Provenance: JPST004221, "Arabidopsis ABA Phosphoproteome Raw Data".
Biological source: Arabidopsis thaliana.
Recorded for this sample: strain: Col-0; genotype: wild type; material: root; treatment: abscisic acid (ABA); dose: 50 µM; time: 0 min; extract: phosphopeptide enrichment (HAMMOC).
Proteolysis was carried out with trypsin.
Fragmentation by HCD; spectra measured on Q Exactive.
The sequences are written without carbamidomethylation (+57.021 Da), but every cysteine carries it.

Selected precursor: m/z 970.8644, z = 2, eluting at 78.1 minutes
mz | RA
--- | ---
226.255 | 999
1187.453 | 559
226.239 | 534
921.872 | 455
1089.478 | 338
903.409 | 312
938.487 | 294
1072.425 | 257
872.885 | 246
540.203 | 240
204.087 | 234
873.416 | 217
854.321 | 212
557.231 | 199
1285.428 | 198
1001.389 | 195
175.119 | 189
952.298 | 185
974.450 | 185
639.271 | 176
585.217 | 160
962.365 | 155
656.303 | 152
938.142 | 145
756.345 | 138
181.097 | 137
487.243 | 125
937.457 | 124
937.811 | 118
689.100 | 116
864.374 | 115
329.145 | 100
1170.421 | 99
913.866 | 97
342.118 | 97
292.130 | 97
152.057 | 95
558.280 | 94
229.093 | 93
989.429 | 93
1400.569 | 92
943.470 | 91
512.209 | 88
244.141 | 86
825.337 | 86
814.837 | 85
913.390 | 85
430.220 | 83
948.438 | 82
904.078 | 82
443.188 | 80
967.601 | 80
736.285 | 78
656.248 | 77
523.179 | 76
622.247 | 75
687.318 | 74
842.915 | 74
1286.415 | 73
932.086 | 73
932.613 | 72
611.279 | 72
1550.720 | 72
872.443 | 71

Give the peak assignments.
175.119: y1
229.093: NN internal
244.141: y2-H3PO4
329.145: b3
342.118: y2
430.220: y3-H3PO4
443.188: b4
487.243: y4-H3PO4
540.203: b5-NH3
557.231: b5
558.280: y5-H3PO4
585.217: y4
639.271: b6-NH3
656.248: y5
656.303: b6
687.318: y6-H3PO4
825.337: b8-NH3
854.321: y7-H3PO4
921.872: p-H3PO4++
952.298: y7
989.429: b9
1001.389: y8-H3PO4
1072.425: y9-H3PO4
1187.453: y10-H3PO4
1285.428: y10
1400.569: y12-H3PO4

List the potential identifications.
VDNNNVDAFS[Phospho]EAGWS[Phospho]R (confidence 0.99)

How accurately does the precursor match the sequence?
The mass error is +0.2 ppm, as the calculated m/z is 970.8642.